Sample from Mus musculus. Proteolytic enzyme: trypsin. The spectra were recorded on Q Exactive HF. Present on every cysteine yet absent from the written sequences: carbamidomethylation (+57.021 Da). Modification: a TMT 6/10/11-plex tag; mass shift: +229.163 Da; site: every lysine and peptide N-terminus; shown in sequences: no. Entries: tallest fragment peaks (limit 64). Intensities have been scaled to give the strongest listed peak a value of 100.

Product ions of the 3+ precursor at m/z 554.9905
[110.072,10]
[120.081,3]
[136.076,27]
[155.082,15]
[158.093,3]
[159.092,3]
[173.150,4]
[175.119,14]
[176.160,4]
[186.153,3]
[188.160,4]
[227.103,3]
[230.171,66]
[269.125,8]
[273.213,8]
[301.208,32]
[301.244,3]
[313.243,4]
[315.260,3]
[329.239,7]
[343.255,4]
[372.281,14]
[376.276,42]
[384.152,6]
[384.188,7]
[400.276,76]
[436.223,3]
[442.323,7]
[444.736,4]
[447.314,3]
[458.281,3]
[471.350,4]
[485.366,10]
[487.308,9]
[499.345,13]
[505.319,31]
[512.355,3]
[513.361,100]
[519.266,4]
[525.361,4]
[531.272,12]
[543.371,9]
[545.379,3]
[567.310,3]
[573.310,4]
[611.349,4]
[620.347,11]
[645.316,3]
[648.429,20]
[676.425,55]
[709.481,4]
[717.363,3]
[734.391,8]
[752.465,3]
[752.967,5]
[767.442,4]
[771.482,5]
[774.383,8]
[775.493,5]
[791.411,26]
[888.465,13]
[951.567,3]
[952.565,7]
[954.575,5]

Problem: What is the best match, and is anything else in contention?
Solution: AVLYVPGNDEK (almost certain)

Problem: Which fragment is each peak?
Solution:
376.28	y1
505.32	y2
620.35	y3
734.39	y4
791.41	y5
888.47	y6
444.74	y6++
301.21	b1
400.28	b2
513.36	b3
676.43	b4
775.49	b5
487.31	y2-H2O
717.36	y4-NH3
774.38	y5-NH3
436.22	y6-NH3++
273.21	a1
372.28	a2
485.37	a3
648.43	a4
155.08	int(PG)
269.13	int(PGN)
384.15	int(PGND)
136.08	Imm-Y
230.17	tag ion

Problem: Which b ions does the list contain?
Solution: b1, b2, b3, b4 and b5.

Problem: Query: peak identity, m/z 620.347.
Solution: It is y3 at m/z 620.347: the last 3 residues (DEK), charge 1+.

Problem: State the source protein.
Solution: Citramalyl-CoA lyase, mitochondrial (Clybl, Q8R4N0), residues 45 to 55.